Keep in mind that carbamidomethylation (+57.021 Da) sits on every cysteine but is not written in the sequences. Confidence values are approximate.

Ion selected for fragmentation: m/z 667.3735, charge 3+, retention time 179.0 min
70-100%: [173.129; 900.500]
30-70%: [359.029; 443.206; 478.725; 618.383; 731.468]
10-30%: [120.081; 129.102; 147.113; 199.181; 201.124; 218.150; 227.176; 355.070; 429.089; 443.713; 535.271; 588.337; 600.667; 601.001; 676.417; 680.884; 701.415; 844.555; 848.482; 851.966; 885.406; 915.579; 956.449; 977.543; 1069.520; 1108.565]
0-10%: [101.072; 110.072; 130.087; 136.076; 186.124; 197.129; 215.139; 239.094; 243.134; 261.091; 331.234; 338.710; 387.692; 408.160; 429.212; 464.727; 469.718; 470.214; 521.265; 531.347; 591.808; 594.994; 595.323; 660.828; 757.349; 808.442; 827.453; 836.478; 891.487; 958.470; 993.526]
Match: SLPSARTDEQALLSSILAK
Confidence: confident, 99%
Mods: none | Elemental formula: C86H150N24O30 | Calculated mass: 1999.0950 Da | Precursor mass error: +1.8 ppm | Matched intensity: 51% | Backbone bonds with an ion: 11 of 18 | From protein: Ragulator complex protein LAMTOR1 (LAMTOR1, Q6IAA8) | Organism: Homo sapiens | Measured neutral mass: 1999.099 Da | Order taken from the database: S1-L2, A5-Q10, S15-I16
What each peak is:
147.113 → y1
218.150 → y2
331.234 → y3
531.347 → y5
618.383 → y6
731.468 → y7
844.555 → y8
915.579 → y9
808.442 → y15++
851.966 → y16++
900.500 → y17++
600.667 → y17+++
201.124 → b2
129.102 → y1-H2O
130.087 → y1-NH3
891.487 → y17-H2O++
595.323 → b6-NH3
173.129 → a2
199.181 → LL-CO internal
227.176 → LL internal
101.072 → immonium Q
601.001 → y17+++ isotope

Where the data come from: The biological material was derived from Homo sapiens. Conditions of this sample: method: Q Exactive, LC-MS/MS. Ion dissociation was performed by HCD.